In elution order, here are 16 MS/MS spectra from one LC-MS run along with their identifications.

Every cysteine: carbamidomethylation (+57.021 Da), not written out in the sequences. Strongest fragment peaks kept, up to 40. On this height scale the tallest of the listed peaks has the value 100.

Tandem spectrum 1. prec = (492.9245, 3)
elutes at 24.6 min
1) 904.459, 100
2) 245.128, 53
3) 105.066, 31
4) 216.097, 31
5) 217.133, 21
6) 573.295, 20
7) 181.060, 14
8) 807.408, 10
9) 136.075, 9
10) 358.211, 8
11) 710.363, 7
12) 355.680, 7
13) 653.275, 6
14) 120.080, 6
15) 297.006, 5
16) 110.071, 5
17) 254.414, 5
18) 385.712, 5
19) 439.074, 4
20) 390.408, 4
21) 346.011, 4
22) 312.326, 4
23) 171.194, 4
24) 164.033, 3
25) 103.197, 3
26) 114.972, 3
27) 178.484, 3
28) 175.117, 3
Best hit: SQPFIPPHAGSNPK - fairly confident
Calculated mass: 1475.7521 Da | Backbone bonds with an ion: 6 of 13 | Order taken from the database: S1-Q2, P3-I5, A9-S11, N12-K14
Peak assignments: 110.071 [Imm-H], 120.080 [Imm-F], 216.097 [b2], 217.133 [internal PF-CO], 245.128 [internal PF], 355.680 [y7++], 358.211 [y3], 573.295 [b5], 710.363 [y7], 807.408 [y8], 904.459 [b8]

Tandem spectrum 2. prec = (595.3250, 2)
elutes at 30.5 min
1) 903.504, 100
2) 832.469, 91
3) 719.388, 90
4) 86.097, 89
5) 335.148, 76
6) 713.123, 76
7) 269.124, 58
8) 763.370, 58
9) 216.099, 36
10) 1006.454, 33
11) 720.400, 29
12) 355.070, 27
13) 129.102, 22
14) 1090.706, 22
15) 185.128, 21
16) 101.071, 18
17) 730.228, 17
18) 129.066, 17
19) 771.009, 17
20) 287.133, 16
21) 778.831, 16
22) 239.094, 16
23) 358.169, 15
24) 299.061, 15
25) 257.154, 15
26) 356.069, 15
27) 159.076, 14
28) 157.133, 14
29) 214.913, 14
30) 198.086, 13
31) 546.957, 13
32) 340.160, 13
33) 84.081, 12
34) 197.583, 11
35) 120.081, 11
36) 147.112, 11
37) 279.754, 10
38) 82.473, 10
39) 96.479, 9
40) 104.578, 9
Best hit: GASAAISTEAAIK - confident
Calculated mass: 1188.6350 Da | Backbone bonds with an ion: 6 of 12 | Order taken from the database: G1-A2, S7-I12
Peak assignments: 84.081 [Imm-K-NH3], 86.097 [Imm-L/I], 101.071 [a2], 129.066 [b2], 129.102 [y1-H2O], 147.112 [y1], 157.133 [internal AI-CO], 159.076 [internal AS], 185.128 [internal AI], 198.086 [b3-H2O], 216.099 [b3], 269.124 [b4-H2O], 287.133 [b4], 340.160 [b5-H2O], 358.169 [b5], 719.388 [y7], 832.469 [y8], 903.504 [y9]

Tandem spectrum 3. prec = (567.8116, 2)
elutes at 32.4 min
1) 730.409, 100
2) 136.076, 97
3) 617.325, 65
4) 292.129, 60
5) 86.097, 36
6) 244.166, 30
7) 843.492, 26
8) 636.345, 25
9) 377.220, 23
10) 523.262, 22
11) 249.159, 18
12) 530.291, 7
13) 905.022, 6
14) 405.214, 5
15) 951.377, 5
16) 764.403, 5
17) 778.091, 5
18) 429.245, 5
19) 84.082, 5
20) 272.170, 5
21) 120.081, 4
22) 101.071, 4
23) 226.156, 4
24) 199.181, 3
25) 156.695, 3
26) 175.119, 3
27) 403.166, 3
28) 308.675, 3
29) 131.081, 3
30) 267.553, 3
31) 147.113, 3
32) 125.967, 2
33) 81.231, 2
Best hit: AGYIISTGQPK - confident
Calculated mass: 1133.6081 Da | Backbone bonds with an ion: 7 of 10 | Order taken from the database: A1-Y3, G8-Q9
Peak assignments: 84.082 [Imm-K-NH3], 86.097 [Imm-L/I], 101.071 [a2], 136.076 [Imm-Y], 147.113 [y1], 226.156 [y2-H2O], 244.166 [y2], 292.129 [b3], 377.220 [a4], 405.214 [b4], 429.245 [y4], 530.291 [y5], 617.325 [y6], 730.409 [y7], 843.492 [y8]

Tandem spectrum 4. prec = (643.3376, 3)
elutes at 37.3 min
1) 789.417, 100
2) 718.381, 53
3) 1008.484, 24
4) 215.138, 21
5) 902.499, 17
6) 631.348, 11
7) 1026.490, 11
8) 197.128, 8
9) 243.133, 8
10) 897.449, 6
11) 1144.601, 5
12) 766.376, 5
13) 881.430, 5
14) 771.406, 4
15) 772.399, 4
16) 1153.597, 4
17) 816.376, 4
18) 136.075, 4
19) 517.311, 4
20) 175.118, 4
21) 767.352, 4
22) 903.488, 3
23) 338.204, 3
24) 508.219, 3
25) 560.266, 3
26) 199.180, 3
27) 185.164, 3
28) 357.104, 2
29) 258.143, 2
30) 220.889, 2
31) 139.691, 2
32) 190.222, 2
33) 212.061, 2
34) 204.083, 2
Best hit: EILYHQNQIASNTQLR - confident
Calculated mass: 1926.9912 Da | Backbone bonds with an ion: 8 of 15 | Order taken from the database: E1-I2, L3-Q6, N7-Q8, T13-L15
Peak assignments: 136.075 [Imm-Y], 175.118 [y1], 215.138 [a2], 243.133 [b2], 338.204 [b3-H2O], 517.311 [y4], 631.348 [y5], 718.381 [y6], 771.406 [y7-H2O], 789.417 [y7], 902.499 [y8], 1008.484 [b8-H2O], 1026.490 [b8], 1144.601 [y10]

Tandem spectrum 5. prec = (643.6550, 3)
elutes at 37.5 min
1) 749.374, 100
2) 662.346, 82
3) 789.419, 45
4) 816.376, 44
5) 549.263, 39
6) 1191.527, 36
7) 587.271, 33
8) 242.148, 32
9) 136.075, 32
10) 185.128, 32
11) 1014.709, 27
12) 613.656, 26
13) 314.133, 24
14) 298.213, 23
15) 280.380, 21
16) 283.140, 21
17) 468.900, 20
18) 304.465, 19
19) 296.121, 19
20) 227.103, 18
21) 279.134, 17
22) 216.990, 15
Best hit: IAIQPSEPENTSINSNSK - fairly confident
Calculated mass: 1927.9487 Da | Backbone bonds with an ion: 5 of 17 | Order taken from the database: I1-A2, Q4-T11, N14-K18
Peak assignments: 185.128 [b2], 227.103 [internal EP], 242.148 [internal IQ], 296.121 [internal PSE-H2O], 298.213 [b3], 314.133 [internal PSE], 549.263 [y5], 587.271 [y11-NH3++], 662.346 [y6], 749.374 [y7], 816.376 [y15++]

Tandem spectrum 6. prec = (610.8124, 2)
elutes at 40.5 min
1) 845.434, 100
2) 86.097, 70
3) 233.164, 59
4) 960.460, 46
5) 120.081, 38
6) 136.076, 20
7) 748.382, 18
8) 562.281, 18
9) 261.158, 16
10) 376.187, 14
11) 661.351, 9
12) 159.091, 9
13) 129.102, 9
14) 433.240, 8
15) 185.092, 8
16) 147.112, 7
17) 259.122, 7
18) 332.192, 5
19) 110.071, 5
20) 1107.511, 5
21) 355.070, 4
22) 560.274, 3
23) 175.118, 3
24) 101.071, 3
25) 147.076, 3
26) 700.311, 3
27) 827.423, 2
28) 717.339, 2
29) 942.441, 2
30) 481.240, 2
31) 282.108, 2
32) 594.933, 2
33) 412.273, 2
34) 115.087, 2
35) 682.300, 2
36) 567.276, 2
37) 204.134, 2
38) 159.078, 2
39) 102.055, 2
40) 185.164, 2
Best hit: LFDPSVETAGGK - confident
Calculated mass: 1219.6085 Da | Backbone bonds with an ion: 10 of 11 | Order taken from the database: L1-F2
Peak assignments: 86.097 [Imm-L/I], 102.055 [Imm-E], 120.081 [Imm-F], 129.102 [y1-H2O], 147.112 [y1], 185.092 [internal PS], 204.134 [y2], 233.164 [a2], 261.158 [b2], 332.192 [y4], 376.187 [b3], 433.240 [y5], 560.274 [b5], 562.281 [y6], 661.351 [y7], 748.382 [y8], 827.423 [y9-H2O], 845.434 [y9], 960.460 [b9]

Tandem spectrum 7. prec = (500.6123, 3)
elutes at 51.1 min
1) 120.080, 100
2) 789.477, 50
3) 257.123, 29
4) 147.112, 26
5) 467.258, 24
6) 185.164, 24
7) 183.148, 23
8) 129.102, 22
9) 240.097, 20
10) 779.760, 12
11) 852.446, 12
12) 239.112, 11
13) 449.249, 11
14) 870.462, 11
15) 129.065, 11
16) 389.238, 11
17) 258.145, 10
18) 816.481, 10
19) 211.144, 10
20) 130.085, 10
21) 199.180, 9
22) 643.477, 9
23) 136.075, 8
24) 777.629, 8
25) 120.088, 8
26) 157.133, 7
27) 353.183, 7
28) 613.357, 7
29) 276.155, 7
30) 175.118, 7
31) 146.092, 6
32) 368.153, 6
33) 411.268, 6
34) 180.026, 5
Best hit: QQPIFQQQILEK - confident
Calculated mass: 1498.8144 Da | Backbone bonds with an ion: 5 of 11 | Order taken from the database: P3-I4, F5-I9
Peak assignments: 120.080 [Imm-F], 129.102 [y1-H2O], 130.085 [y1-NH3], 147.112 [y1], 183.148 [internal PI-CO], 211.144 [internal PI], 239.112 [b2-H2O], 240.097 [b2-NH3], 257.123 [b2], 258.145 [y2-H2O], 276.155 [y2], 389.238 [y3], 449.249 [b4-H2O], 467.258 [b4], 613.357 [y5-NH3]

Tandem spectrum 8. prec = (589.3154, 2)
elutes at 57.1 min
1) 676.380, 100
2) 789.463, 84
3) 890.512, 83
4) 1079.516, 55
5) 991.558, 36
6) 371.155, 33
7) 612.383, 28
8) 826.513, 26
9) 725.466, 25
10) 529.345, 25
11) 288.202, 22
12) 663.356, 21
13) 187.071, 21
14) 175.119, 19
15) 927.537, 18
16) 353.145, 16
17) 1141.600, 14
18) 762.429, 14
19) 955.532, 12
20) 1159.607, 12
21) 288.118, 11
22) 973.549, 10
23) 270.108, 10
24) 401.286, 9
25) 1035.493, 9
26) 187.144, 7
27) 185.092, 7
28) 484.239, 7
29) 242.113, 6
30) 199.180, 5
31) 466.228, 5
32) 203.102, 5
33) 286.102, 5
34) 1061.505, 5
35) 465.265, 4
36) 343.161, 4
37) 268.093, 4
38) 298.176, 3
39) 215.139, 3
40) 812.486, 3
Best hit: DATTIM(+15.99)QLIR - confident
Calculated mass: 1176.6173 Da | Backbone bonds with an ion: 8 of 9 | Order taken from the database: D1-A2
Peak assignments: 175.119 [y1], 185.092 [internal TT-H2O], 187.071 [b2], 187.144 [internal TI-CO], 203.102 [internal TT], 215.139 [internal TI], 270.108 [b3-H2O], 288.118 [b3], 288.202 [y2], 371.155 [b4-H2O], 401.286 [y3], 484.239 [b5-H2O], 529.345 [y4], 612.383 [y5-CH4SO], 676.380 [y5], 725.466 [y6-CH4SO], 789.463 [y6], 826.513 [y7-CH4SO], 890.512 [y7], 973.549 [y8-H2O], 991.558 [y8]

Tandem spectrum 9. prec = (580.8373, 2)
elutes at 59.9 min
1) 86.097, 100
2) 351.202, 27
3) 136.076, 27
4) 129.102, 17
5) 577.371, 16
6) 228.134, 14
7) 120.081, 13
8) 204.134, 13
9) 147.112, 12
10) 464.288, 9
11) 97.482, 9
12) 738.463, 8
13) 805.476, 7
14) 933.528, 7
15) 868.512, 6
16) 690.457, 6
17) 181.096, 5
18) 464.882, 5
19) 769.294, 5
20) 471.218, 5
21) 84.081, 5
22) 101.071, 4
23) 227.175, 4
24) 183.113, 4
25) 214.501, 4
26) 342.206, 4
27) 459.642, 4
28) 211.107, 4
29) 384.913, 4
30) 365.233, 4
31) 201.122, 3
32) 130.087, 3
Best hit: INQDIIIFGK - confident
Calculated mass: 1159.6601 Da | Backbone bonds with an ion: 8 of 9 | Order taken from the database: I1-N2
Peak assignments: 84.081 [Imm-K-NH3], 86.097 [Imm-L/I], 101.071 [Imm-Q], 120.081 [Imm-F], 129.102 [y1-H2O], 130.087 [y1-NH3], 147.112 [y1], 204.134 [y2], 211.107 [b2-NH3], 227.175 [internal II], 228.134 [b2], 351.202 [y3], 464.288 [y4], 471.218 [b4], 577.371 [y5], 690.457 [y6], 805.476 [y7], 933.528 [y8]

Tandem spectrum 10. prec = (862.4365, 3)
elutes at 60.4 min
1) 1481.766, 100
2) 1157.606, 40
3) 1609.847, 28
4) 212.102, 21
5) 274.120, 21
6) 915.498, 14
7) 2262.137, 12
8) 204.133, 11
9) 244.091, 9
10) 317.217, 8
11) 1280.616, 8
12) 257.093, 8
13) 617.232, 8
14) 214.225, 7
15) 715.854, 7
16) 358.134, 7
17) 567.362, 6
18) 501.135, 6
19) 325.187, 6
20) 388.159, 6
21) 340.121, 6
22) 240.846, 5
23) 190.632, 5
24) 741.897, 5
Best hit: ICNENVFVGAPNINQGQYHIIGK - fairly confident
Calculated mass: 2584.2856 Da | Backbone bonds with an ion: 9 of 22 | Order taken from the database: I1-C2, E4-V8, G9-A10, P11-I13, N14-Q15, G16-Y18, H19-I20, G22-K23
Peak assignments: 204.133 [y2], 212.102 [internal PN], 244.091 [internal NE], 274.120 [b2], 317.217 [y3], 325.187 [internal PNI], 340.121 [internal NEN-H2O], 358.134 [internal NEN], 388.159 [b3], 567.362 [y5], 915.498 [y8], 1157.606 [y10], 1481.766 [y13], 1609.847 [y15]

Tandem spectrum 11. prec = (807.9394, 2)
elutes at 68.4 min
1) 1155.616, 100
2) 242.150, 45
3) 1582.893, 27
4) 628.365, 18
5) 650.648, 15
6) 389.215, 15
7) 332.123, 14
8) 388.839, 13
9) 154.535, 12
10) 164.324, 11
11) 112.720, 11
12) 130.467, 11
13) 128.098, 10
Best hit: LQFAPEVTTPGDVLK - fairly confident
Calculated mass: 1613.8665 Da | Backbone bonds with an ion: 4 of 14 | Order taken from the database: L1-Q2, P5-T9, P10-K15
Peak assignments: 242.150 [b2], 389.215 [b3], 628.365 [y6], 1155.616 [y11]

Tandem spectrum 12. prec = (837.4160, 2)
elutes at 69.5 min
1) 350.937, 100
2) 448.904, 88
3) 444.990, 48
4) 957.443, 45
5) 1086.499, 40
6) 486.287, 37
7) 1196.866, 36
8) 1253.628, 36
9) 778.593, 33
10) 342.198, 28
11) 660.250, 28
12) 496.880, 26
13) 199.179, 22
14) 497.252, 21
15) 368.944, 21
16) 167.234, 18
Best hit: LIDFVEGPSDDPLEK - fairly confident
Calculated mass: 1672.8196 Da | Backbone bonds with an ion: 4 of 14 | Order taken from the database: L1-D3, F4-V5, G7-D11, P12-K15
Peak assignments: 199.179 [a2], 342.198 [b3], 486.287 [y4], 957.443 [y9], 1086.499 [y10]

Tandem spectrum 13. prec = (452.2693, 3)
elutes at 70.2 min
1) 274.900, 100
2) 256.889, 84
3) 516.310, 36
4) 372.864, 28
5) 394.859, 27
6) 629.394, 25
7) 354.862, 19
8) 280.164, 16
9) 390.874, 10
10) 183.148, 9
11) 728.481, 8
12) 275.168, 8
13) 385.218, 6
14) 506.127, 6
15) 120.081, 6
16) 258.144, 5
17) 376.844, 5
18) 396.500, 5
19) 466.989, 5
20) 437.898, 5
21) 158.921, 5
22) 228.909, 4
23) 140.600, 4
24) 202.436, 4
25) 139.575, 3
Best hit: ESIPLSVILQQK - fairly confident
Calculated mass: 1353.7868 Da | Backbone bonds with an ion: 4 of 11 | Order taken from the database: E1-S6, L9-Q10, Q11-K12
Peak assignments: 258.144 [y2-NH3], 275.168 [y2], 385.218 [y3-H2O], 516.310 [y4], 629.394 [y5], 728.481 [y6]

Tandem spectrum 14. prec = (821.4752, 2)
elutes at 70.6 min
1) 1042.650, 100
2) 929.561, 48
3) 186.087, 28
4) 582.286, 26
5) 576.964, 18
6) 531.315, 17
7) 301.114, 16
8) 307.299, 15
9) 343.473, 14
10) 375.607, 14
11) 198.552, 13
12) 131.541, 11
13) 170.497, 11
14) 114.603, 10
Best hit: NADVTVIPTSSALLIK - fairly confident
Calculated mass: 1640.9349 Da | Backbone bonds with an ion: 4 of 15 | Order taken from the database: N1-A2, V4-V6, P8-K16
Peak assignments: 186.087 [b2], 301.114 [b3], 582.286 [b6-H2O], 929.561 [y9], 1042.650 [y10]

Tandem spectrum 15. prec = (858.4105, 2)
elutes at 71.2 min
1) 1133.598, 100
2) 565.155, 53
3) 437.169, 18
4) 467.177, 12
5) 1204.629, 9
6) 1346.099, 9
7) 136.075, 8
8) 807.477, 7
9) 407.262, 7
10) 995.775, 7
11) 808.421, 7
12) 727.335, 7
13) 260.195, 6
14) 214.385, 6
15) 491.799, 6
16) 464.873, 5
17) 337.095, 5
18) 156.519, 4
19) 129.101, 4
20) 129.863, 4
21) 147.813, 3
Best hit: YSGGM(+15.99)APDICQIFLK - fairly confident
Calculated mass: 1714.8059 Da | Backbone bonds with an ion: 4 of 14 | Order taken from the database: Y1-M5, P7-I12, L14-K15
Peak assignments: 129.101 [y1-H2O], 136.075 [Imm-Y], 260.195 [y2], 407.262 [y3], 1133.598 [y9], 1204.629 [y10]

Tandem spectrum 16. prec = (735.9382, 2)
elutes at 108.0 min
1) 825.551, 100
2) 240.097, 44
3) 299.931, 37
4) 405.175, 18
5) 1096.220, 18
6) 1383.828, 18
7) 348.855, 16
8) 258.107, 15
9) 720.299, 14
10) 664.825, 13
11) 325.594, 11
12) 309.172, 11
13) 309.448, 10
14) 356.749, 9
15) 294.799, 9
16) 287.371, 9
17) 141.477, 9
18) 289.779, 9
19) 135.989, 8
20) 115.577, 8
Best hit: (+42.01)-SQFLQPTILLLR - fairly confident
Calculated mass: 1469.8606 Da | Backbone bonds with an ion: 3 of 11 | Order taken from the database: S1-Q2, L4-Q5, P6-R12
Peak assignments: 240.097 [b2-H2O], 258.107 [b2], 405.175 [b3], 825.551 [y7]

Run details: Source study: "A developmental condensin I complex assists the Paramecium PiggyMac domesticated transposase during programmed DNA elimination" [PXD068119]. The sample comes from Paramecium tetraurelia. Proteolysis was carried out with trypsin. Mass spectrometer: timsTOF Pro 2.